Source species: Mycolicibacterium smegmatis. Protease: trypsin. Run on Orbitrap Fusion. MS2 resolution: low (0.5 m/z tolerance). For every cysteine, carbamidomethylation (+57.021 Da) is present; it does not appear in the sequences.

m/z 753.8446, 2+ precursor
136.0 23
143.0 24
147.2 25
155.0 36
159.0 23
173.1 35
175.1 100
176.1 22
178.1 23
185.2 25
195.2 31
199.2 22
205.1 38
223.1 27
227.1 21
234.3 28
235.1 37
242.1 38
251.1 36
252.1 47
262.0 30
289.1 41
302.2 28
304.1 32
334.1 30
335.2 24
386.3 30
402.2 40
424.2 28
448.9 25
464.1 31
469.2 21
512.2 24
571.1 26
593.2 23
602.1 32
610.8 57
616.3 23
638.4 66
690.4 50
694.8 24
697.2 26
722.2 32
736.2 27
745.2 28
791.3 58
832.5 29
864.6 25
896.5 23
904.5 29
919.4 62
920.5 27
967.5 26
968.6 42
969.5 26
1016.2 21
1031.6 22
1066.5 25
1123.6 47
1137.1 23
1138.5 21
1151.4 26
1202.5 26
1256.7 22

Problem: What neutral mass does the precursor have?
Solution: The neutral mass is 1505.675 Da, from (m/z − 1.00728) × 2.

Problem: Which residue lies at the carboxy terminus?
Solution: It is arginine (R).

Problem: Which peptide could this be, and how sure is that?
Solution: DGNPGFQTGTELDR
Certainty: firm

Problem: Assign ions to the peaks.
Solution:
155.0	b2-H2O
173.1	b2
175.1	y1
386.3	y3-NH3
424.2	b5-NH3
571.1	b6-NH3
610.8	y11^2
616.3	y5-NH3
690.4	y6
745.2	parent-H2O^2
791.3	y7
919.4	y8
920.5	y8 isotope
1066.5	y9
1123.6	y10
1202.5	y11-H2O

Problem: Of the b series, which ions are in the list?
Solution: b2.

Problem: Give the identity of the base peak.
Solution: That's y1 at m/z 175.1, in other words the last residue (R), charge 1+.